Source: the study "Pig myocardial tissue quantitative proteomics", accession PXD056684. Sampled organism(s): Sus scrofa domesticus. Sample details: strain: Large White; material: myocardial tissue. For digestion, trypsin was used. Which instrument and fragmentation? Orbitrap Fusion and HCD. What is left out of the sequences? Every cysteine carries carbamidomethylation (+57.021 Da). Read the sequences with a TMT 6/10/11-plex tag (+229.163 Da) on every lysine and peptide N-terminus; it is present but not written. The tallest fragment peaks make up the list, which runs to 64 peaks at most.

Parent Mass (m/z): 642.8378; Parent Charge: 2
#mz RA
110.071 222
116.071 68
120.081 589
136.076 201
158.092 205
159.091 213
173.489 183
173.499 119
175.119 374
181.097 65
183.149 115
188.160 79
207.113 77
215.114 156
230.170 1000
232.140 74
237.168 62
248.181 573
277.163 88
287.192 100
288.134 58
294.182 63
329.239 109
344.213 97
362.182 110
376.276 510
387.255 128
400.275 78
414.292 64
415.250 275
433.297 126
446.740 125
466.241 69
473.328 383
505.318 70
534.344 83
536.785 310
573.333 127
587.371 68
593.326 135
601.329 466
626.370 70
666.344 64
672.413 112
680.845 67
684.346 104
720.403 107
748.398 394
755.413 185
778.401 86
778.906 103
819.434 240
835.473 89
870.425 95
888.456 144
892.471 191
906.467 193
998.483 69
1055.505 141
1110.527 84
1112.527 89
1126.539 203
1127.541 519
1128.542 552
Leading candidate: GGAWFASFGR
ID confidence: 99%
Modifications: only the fixed ones
Chemical formula: C58[13C]4H86N15[15N]O14
Theoretical neutral mass: 1283.6614 Da
Bond coverage: 9 of 9
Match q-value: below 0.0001
Residues whose order the peaks leave open: none
Marked peaks: 230.17 (cleaved tag) | 120.08 (imm F) | 601.33 (b_4) | 748.40 (b_5) | 175.12 (y_1) | 415.25 (b_3) | 819.43 (b_6) | 159.09 (imm W) | 158.09 (y_1-NH3) | 906.47 (b_7) | 215.11 (y_2-NH3) | 888.46 (b_7-H2O) | 387.26 (a_3) | 573.33 (a_4) | 362.18 (y_3-NH3) | 720.40 (a_5) | 684.35 (y_6) | 287.19 (b_1) | 344.21 (b_2) | 870.43 (y_7) | 232.14 (y_2) | 998.48 (y_9) | 466.24 (y_4)